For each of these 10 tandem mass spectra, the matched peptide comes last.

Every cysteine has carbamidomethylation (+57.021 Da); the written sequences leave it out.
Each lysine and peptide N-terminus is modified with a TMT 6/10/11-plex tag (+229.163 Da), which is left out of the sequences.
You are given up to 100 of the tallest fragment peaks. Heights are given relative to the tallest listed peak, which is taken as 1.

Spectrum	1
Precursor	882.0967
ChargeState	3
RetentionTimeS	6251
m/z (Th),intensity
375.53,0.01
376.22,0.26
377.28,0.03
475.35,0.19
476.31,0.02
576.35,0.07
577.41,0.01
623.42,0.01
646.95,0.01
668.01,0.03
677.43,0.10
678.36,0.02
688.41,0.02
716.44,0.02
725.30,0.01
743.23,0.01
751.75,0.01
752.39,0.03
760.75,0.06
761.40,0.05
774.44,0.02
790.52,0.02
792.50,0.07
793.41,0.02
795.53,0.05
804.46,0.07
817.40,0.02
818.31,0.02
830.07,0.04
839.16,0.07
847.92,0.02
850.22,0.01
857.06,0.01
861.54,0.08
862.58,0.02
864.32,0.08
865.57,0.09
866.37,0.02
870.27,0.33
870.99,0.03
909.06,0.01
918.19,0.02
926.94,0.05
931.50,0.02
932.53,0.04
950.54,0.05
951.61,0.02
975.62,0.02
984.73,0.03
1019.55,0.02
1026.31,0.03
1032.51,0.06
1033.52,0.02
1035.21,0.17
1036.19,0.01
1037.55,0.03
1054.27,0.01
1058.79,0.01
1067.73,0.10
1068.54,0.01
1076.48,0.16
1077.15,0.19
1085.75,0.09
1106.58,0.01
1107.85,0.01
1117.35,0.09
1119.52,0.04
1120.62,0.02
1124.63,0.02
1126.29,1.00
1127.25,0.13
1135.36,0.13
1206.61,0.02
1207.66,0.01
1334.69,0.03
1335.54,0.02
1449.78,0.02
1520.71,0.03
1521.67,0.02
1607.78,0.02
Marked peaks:
y1+ 376.22
y1+ isotope 377.28
y2+ 475.35
y2+ isotope 476.31
y3+ 576.35
y3+ isotope 577.41
b11++ 668.01
y4+ 677.43
y4+ isotope 678.36
b4+ 688.41
b12-H2O++ 716.44
y5-H2O+ 774.44
y5+ 792.50
y5+ isotope 793.41
b14-H2O++ 795.53
b14++ 804.46
b15++ 847.92
y6-H2O+ 861.54
y6-H2O+ isotope 862.58
b17++ 926.94
b6+ 931.50
y7-H2O+ 932.53
y7+ 950.54
y7+ isotope 951.61
y8-H2O+ 1019.55
b7+ 1032.51
b7+ isotope 1033.52
b19++ or y19-NH3++ 1035.21
y8+ 1037.55
b20-H2O++ 1076.48
b20++ 1085.75
b8+ 1119.52
b8+ isotope 1120.62
y9+ 1124.63
b21-H2O++ 1126.29
b21++ 1135.36
b9+ 1206.61
b9+ isotope 1207.66
b11+ 1334.69
b11+ isotope 1335.54
b13+ 1520.71
b13+ isotope 1521.67
b14+ 1607.78
Matches:
  VTEEENTSSGADASSASDTTVK [0.99]
PTMs: only the fixed ones; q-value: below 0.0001; Precursor neutral mass: 2643.268 Da

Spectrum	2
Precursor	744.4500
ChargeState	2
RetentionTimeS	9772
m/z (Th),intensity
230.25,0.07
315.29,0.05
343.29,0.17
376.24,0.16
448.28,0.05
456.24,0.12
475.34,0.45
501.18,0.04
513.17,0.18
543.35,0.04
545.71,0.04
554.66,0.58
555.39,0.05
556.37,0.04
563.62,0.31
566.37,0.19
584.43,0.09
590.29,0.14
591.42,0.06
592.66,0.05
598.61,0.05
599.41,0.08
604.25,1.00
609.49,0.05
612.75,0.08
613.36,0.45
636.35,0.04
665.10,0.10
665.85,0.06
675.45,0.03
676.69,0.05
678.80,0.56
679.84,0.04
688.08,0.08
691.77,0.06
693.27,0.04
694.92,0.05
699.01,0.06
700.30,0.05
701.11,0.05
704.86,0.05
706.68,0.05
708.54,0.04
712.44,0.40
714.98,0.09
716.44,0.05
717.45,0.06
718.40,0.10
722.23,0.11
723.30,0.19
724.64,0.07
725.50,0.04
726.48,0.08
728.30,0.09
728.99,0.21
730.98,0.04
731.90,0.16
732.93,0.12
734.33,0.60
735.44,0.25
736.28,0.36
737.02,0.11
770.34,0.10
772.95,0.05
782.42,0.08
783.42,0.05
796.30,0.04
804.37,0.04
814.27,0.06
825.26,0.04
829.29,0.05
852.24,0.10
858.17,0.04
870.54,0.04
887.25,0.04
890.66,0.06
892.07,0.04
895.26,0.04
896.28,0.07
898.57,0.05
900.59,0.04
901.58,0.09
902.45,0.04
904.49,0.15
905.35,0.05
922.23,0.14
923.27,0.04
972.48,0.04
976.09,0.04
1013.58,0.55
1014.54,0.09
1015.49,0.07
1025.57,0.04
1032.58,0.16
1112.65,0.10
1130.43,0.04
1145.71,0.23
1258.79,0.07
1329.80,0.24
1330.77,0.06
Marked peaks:
a1+ 315.29
b1+ 343.29
y1+ 376.24
b2+ 456.24
y2+ 475.34
b3-H2O+ 566.37
b3+ 584.43
y3+ 590.29
y3+ isotope 591.42
y4+ 718.40
precursor-NH3++ 736.28
b4+ 770.34
a5+ 870.54
b5+ 898.57
y5+ 904.49
y5+ isotope 905.35
b6+ 1013.58
y6+ 1032.58
b7+ 1112.65
y7+ 1145.71
Matches:
  IIQWQDVK [0.99]
PTMs: only the fixed ones; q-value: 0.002; Precursor neutral mass: 1486.885 Da

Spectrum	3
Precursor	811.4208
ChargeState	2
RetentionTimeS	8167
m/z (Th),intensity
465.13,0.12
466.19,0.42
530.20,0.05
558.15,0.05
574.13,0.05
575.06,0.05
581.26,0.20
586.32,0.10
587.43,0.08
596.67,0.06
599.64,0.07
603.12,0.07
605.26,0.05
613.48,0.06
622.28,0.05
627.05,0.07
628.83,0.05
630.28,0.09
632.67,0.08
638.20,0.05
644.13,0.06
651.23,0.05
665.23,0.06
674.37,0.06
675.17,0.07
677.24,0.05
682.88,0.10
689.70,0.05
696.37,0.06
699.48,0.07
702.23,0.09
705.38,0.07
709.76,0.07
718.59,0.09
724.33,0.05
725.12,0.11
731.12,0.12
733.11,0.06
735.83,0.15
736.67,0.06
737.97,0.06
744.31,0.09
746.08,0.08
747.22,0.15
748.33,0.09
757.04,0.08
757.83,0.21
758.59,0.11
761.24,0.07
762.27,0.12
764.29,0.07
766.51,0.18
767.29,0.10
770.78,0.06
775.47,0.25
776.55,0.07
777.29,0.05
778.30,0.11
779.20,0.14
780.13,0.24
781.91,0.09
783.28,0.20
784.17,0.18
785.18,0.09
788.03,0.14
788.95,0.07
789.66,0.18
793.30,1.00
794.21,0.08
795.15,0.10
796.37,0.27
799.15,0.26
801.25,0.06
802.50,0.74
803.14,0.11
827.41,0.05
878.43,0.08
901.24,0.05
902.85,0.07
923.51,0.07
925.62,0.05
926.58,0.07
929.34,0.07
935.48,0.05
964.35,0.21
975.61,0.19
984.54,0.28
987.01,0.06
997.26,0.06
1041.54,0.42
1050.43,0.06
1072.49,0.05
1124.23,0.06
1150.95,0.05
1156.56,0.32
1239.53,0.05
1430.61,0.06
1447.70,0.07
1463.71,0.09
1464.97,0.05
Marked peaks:
y4+ 466.19
y5+ 581.26
b3+ 586.32
y6+ 696.37
b4+ 699.48
y7-H2O+ 777.29
y7-NH3+ 778.30
y7+ 795.15
precursor-H2O++ 802.50
b5+ 827.41
y8+ 923.51
b6+ 926.58
b7+ 1041.54
b8+ 1156.56
b11-NH3+ 1430.61
b11+ 1447.70
Matches:
  ELNIQVDDGYAR [0.99]
PTMs: only the fixed ones; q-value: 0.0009; Precursor neutral mass: 1620.827 Da

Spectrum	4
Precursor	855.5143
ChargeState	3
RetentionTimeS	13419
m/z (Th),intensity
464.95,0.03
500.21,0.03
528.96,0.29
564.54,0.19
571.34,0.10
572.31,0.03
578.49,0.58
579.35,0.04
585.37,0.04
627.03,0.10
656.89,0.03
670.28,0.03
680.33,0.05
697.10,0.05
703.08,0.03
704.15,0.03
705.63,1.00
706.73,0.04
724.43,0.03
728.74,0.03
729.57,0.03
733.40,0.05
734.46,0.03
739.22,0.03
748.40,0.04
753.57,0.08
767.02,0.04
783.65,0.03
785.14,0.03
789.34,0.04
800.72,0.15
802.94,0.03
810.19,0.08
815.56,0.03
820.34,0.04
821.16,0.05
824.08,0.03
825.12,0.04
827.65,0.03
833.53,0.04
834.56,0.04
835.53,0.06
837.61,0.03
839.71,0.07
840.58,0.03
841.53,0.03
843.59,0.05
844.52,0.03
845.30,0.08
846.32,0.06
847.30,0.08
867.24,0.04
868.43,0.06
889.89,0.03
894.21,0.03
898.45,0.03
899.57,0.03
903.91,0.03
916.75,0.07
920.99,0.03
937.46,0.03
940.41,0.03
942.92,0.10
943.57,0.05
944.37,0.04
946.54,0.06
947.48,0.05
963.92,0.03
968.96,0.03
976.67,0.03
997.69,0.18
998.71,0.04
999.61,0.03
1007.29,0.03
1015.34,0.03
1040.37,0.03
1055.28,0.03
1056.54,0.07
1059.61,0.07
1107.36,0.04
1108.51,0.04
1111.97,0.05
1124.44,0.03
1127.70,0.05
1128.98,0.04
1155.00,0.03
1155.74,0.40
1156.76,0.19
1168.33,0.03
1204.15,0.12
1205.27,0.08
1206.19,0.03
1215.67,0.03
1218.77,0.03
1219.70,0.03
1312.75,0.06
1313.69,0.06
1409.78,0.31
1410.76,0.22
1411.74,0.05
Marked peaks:
b6++ 528.96
b3+ 571.34
b3+ isotope 572.31
b7++ 578.49
b8++ 627.03
y13++ 656.89
y14++ 705.63
y7+ 733.40
y7+ isotope 734.46
y9+ 946.54
y18++ 997.69
y10+ 1059.61
b7+ 1155.74
b7+ isotope 1156.76
y12+ 1215.67
y13+ 1312.75
y13+ isotope 1313.69
y14+ 1409.78
y14+ isotope 1410.76
Matches:
  LLDKAGVPPGVINVVFGTGPR [0.99]
PTMs: only the fixed ones; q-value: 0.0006; Precursor neutral mass: 2563.521 Da

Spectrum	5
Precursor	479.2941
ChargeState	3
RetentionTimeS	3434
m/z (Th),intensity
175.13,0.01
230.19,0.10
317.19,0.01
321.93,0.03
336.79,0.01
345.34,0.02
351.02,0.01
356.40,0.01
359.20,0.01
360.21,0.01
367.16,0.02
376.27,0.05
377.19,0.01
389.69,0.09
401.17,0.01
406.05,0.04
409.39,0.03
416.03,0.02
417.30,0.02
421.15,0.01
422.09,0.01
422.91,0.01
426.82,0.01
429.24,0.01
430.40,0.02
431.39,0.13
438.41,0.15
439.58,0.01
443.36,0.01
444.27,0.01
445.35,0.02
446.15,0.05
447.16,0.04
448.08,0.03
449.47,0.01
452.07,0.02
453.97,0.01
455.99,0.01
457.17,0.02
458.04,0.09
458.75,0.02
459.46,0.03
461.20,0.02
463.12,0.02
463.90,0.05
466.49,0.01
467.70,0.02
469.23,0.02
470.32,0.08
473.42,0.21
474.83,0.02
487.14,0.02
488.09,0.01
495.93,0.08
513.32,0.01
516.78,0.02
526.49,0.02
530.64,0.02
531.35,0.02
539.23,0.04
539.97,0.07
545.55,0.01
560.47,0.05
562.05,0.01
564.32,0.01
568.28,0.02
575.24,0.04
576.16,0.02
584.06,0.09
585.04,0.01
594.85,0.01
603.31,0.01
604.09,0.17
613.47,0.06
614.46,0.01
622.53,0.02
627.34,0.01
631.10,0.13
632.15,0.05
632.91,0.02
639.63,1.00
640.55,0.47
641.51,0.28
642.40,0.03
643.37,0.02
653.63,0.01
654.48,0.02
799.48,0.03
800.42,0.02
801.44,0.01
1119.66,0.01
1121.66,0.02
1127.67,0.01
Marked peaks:
y1+ 376.27
y1+ isotope 377.19
y4++ 431.39
b2+ 446.15
precursor-H2O+++ 473.42
y5++ 495.93
b6++ 530.64
y6++ 560.47
b3+ 575.24
b3+ isotope 576.16
Matches:
  SEEGAKK [0.90]
PTMs: only the fixed ones; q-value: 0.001; Precursor neutral mass: 1434.860 Da

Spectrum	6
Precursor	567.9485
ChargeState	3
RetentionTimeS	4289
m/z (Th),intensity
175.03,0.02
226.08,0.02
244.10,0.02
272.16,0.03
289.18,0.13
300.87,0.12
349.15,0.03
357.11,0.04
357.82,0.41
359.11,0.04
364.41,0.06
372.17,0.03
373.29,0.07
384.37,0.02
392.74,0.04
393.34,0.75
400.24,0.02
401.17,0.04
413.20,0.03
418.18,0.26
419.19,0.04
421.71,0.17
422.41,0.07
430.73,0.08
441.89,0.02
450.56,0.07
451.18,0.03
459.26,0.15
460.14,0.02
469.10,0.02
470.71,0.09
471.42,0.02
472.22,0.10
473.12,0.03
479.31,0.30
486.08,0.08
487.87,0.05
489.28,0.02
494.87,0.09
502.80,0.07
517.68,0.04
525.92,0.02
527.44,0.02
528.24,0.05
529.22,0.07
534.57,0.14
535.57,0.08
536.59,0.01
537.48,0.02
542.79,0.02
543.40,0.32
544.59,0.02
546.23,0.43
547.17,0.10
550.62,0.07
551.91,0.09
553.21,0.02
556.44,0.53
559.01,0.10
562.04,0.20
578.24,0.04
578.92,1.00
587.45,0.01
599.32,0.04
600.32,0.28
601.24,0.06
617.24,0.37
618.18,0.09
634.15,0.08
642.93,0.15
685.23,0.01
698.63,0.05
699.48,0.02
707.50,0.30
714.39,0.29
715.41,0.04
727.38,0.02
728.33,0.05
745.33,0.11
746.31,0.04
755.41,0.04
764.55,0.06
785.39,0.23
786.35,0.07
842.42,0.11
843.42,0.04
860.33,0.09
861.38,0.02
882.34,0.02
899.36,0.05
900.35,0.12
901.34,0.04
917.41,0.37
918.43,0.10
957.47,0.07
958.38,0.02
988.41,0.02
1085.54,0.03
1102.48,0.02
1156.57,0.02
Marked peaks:
y1+ 175.03
y2+ 289.18
b4++ 357.82
b1+ 359.11
y6++ 373.29
b5++ 393.34
y3-H2O+ 400.24
y3-NH3+ 401.17
y3+ 418.18
y3+ isotope 419.19
b6++ or y7-H2O++ 421.71
y7++ 430.73
y8++ 459.26
b7-H2O++ or b7-NH3++ 470.71
b2+ 472.22
b2+ isotope 473.12
b7++ 479.31
y9++ 494.87
y4-H2O+ 528.24
y4-NH3+ 529.22
b8++ 543.40
y4+ 546.23
y4+ isotope 547.17
y10++ 551.91
precursor-H2O+++ 562.04
b9++ 578.92
y5-H2O+ 599.32
b3+ 600.32
b3+ isotope 601.24
y5+ 617.24
y5+ isotope 618.18
b10++ 642.93
b11++ 707.50
b4+ 714.39
b4+ isotope 715.41
y6-NH3+ 728.33
y6+ 745.33
y6+ isotope 746.31
b5+ 785.39
b5+ isotope 786.35
b6+ 842.42
b6+ isotope 843.42
y7+ 860.33
y7+ isotope 861.38
y8-H2O+ 899.36
y8-NH3+ 900.35
y8-NH3+ isotope 901.34
y8+ 917.41
y8+ isotope 918.43
b7+ 957.47
b7+ isotope 958.38
y9+ 988.41
b8+ 1085.54
y10+ 1102.48
b9+ 1156.57
Matches:
  EIQNAGDQAQENR [0.99]
PTMs: only the fixed ones; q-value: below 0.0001; Precursor neutral mass: 1700.824 Da

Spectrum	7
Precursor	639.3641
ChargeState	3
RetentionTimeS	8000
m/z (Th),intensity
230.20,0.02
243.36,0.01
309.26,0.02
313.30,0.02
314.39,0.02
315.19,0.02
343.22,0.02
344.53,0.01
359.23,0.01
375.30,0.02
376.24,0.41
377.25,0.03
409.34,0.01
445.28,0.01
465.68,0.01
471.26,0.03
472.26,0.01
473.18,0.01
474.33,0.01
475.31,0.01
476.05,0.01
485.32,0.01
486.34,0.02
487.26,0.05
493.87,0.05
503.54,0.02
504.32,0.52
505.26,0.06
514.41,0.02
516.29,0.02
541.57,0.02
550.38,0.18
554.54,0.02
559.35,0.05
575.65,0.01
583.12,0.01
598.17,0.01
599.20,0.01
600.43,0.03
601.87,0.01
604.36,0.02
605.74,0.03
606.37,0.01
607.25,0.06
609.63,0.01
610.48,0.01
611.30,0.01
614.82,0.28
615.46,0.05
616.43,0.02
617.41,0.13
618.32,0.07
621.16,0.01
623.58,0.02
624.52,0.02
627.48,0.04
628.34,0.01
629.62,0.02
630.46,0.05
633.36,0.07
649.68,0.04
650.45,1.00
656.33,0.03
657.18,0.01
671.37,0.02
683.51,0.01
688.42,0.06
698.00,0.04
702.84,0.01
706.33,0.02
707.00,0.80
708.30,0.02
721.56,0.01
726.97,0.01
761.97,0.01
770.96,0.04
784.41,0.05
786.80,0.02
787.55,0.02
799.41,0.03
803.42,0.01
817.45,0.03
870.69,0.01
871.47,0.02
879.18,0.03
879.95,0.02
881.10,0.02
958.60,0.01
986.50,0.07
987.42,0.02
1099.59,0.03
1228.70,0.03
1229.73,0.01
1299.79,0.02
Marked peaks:
y3++ 309.26
b1+ 343.22
y1+ 376.24
y1+ isotope 377.25
b2+ 471.26
b2+ isotope 472.26
y2-NH3+ 487.26
b7++ 493.87
y2+ 504.32
y2+ isotope 505.26
b8++ 550.38
y3-NH3+ 600.43
b9++ 614.82
y3+ 617.41
b10++ 650.45
b4+ 656.33
b4+ isotope 657.18
y4+ 688.42
b11-H2O++ 698.00
b11++ 707.00
b12++ 770.96
b5+ 784.41
y5-H2O+ 799.41
y5+ 817.45
b6+ 871.47
b7+ 986.50
b7+ isotope 987.42
b8+ 1099.59
b9+ 1228.70
b9+ isotope 1229.73
Matches:
  IQGQQSDLEALQK [0.99]
PTMs: only the fixed ones; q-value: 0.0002; Precursor neutral mass: 1915.070 Da

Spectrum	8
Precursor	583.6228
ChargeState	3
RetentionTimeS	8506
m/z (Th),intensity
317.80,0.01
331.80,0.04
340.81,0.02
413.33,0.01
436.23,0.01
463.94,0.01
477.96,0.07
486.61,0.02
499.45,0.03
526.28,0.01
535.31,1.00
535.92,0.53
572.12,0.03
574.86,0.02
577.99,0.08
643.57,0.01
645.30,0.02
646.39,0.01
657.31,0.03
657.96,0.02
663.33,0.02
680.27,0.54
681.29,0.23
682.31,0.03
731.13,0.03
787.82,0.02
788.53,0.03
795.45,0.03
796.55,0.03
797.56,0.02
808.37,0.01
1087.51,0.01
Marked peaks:
b5++ 477.96
b6++ 535.31
b3-NH3+ 645.30
b3-NH3+ isotope 646.39
b8++ 657.31
y5-NH3+ 663.33
y5+ 680.27
y5+ isotope 681.29
b9++ 731.13
y6+ 795.45
y8+ 1087.51
Matches:
  RFEYEDPFFNR [0.99]
PTMs: only the fixed ones; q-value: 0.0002; Precursor neutral mass: 1747.847 Da

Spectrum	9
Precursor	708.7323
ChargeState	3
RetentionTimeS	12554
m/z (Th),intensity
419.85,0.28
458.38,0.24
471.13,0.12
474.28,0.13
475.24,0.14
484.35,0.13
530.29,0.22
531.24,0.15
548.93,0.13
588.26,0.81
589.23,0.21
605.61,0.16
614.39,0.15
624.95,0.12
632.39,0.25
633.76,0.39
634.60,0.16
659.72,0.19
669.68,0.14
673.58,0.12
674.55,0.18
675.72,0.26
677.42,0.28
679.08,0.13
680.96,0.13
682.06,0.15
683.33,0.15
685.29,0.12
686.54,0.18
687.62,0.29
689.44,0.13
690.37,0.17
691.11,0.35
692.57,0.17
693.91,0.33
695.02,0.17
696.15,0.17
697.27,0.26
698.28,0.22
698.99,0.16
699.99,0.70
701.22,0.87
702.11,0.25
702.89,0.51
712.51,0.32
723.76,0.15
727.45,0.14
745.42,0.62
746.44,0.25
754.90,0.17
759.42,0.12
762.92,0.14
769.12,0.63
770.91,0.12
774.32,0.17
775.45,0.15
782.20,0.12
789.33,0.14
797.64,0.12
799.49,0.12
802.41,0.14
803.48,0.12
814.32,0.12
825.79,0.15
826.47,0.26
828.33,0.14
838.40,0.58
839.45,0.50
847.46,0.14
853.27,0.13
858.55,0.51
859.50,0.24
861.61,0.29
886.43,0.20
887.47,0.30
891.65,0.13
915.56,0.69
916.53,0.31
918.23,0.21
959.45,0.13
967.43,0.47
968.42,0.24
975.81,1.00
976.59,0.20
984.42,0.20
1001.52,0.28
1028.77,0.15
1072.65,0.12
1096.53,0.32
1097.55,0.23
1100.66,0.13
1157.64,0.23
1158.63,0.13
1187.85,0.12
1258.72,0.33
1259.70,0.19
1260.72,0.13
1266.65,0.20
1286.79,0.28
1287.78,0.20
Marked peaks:
y4+ 474.28
y8++ 484.35
y9++ 548.93
y5+ 588.26
y5+ isotope 589.23
b4+ 632.39
y11++ 633.76
y6-H2O+ 683.33
y12++ 690.37
y6+ 701.22
y6+ isotope 702.11
precursor-H2O+++ 702.89
b11++ 712.51
b5-H2O+ 727.45
b5+ 745.42
b5+ isotope 746.44
b12++ 769.12
y14++ 797.64
y7+ 838.40
b6+ 858.55
b6+ isotope 859.50
b14++ 861.61
y16++ 891.65
b7+ 915.56
b7+ isotope 916.53
b15++ 918.23
y8+ 967.43
y8+ isotope 968.42
b16++ 975.81
y9+ 1096.53
y9+ isotope 1097.55
b9+ 1157.64
b9+ isotope 1158.63
y11+ 1266.65
b10+ 1286.79
b10+ isotope 1287.78
Matches:
  ISTTLIGLEEHLNALDR [0.99]
PTMs: only the fixed ones; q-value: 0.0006; Precursor neutral mass: 2123.175 Da

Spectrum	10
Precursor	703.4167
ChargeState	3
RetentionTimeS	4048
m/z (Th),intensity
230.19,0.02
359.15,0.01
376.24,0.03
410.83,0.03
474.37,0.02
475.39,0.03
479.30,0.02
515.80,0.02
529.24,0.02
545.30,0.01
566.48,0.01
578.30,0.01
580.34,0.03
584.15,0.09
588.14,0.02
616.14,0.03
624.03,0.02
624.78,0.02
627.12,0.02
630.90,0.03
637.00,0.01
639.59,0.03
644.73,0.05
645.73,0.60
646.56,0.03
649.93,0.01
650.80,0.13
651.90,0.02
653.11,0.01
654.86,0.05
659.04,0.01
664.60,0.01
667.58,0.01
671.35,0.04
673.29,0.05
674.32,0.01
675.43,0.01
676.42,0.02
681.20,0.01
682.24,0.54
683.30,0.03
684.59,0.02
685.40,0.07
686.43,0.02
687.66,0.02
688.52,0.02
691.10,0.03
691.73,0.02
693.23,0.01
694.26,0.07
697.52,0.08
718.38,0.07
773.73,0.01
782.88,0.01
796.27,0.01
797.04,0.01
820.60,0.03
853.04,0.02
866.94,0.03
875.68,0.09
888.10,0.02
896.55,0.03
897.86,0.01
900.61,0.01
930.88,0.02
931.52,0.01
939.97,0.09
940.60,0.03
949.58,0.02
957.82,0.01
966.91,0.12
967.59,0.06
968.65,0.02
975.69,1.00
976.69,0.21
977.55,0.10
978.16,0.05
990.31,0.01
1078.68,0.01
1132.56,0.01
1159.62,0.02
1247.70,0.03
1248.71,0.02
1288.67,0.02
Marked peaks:
y1+ 376.24
y3++ 410.83
y4++ 475.39
b6++ 580.34
y9+++ 584.15
b4+ 673.29
b4+ isotope 674.32
precursor-H2O+++ 697.52
y6++ 718.38
y3+ 820.60
y9++ 875.68
b6+ 1159.62
Matches:
  EGQEKEESKK [0.90]
PTMs: only the fixed ones; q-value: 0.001; Precursor neutral mass: 2107.228 Da

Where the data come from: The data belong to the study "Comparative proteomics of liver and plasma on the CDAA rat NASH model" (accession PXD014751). organism=Rattus norvegicus. Recorded for this sample: strain: Han Wistar (RjHan:WI); time: 12 weeks on diet; diet: CDAA and CSAA animals mixed in one TMT plex. The protein sample was treated with trypsin for digestion. Setup: Orbitrap Fusion Lumos, CID. MS2 resolution: low (0.5 m/z tolerance).